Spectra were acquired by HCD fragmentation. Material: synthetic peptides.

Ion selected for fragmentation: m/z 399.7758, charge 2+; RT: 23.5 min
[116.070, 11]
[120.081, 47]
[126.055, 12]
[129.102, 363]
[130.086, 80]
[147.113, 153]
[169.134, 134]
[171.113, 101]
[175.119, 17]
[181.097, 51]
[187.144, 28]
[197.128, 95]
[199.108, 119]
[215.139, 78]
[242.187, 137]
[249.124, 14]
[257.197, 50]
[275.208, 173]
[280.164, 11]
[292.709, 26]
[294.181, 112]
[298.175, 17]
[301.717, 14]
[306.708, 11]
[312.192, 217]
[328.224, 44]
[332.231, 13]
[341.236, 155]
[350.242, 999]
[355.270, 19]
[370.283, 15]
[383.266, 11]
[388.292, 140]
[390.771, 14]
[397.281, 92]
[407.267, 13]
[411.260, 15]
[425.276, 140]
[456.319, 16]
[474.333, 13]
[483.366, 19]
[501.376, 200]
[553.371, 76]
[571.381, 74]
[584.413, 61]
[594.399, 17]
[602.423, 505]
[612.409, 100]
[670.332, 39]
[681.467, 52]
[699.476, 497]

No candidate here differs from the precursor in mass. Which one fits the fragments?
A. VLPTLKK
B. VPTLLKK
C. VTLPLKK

B, i.e. VPTLLKK. Compare the matched b and y ions: 6 for A, 11 for B and 6 for C.

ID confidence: very high, 99%
Identified fragments:
* 129.10 = y1-H2O
* 130.09 = y1-NH3
* 147.11 = y1
* 169.13 = a2
* 171.11 = internal-PT-CO
* 181.10 = internal-PT-H2O
* 187.14 = internal-TL-CO
* 197.13 = b2
* 199.11 = internal-PT
* 215.14 = internal-TL
* 242.19 = internal-LK
* 257.20 = y2-H2O
* 275.21 = y2
* 280.16 = b3-H2O
* 292.71 = y5-H2O²⁺
* 294.18 = internal-PTL-H2O
* 298.18 = b3
* 301.72 = y5²⁺
* 312.19 = internal-PTL
* 328.22 = internal-TLL
* 341.24 = y6-H2O²⁺
* 350.24 = y6²⁺
* 355.27 = internal-LLK
* 370.28 = y3-H2O
* 383.27 = a4
* 388.29 = y3
* 390.77 = parent-H2O²⁺
* 411.26 = b4
* 425.28 = internal-PTLL
* 456.32 = internal-TLLK
* 483.37 = y4-H2O
* 501.38 = y4
* 553.37 = internal-PTLLK
* 584.41 = y5-H2O
* 602.42 = y5
* 681.47 = y6-H2O
* 699.48 = y6